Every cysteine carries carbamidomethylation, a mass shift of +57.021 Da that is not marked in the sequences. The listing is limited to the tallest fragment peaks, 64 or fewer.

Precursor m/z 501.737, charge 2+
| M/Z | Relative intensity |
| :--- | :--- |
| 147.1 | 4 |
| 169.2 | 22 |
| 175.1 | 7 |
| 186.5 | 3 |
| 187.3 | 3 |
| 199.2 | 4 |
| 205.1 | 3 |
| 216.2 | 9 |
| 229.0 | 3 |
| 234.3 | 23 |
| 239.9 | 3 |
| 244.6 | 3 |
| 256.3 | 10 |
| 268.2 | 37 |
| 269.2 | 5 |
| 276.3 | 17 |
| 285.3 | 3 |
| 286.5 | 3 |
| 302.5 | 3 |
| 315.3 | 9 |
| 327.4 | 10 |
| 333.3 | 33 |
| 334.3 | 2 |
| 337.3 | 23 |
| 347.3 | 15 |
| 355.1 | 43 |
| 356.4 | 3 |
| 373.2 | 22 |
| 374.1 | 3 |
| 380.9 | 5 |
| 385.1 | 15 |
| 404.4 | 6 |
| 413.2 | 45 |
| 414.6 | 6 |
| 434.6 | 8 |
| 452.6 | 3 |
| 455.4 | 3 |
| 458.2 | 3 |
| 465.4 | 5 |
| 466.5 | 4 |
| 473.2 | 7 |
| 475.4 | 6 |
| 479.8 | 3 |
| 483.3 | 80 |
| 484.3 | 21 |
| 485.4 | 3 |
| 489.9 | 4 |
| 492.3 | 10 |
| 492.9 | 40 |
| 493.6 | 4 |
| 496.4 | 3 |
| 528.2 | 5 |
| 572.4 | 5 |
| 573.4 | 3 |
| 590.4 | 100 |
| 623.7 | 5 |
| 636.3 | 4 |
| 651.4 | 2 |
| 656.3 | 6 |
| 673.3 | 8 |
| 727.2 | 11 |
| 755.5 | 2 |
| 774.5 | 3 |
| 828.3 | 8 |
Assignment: (-17.03)-QMGIDQATR
Assignment confidence: almost certain
Other possibilities: nothing close
PTMs: cyclisation to pyroglutamate on the N-terminus | Formula: C40H67N13O15S | Calculated mass: 1001.4600 Da | Intensity explained: 34% | Backbone bonds with an ion: 5 of 8 | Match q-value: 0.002 | Observed mass: 1001.459 Da
Peak assignments: y1 = 175.1, y2 = 276.3, y3 = 347.3, b4 = 413.2, y4-NH3 = 458.2, y4 = 475.4, parent-H2O++ = 492.9, b5 = 528.2, y5 = 590.4, b6 = 656.3, b7 = 727.2, b8 = 828.3

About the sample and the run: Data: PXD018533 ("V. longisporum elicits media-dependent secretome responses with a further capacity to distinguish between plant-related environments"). The sample under study is from Verticillium longisporum. Experimental condition: strain: Vl43; material: culture supernatant (exoproteome); medium: simulated xylem medium; time: 4 days in test medium after 4 days pre-culture. The enzyme used for digestion was trypsin. Acquired on LTQ Orbitrap Velos with CID. Fragment tolerance: 0.5 m/z.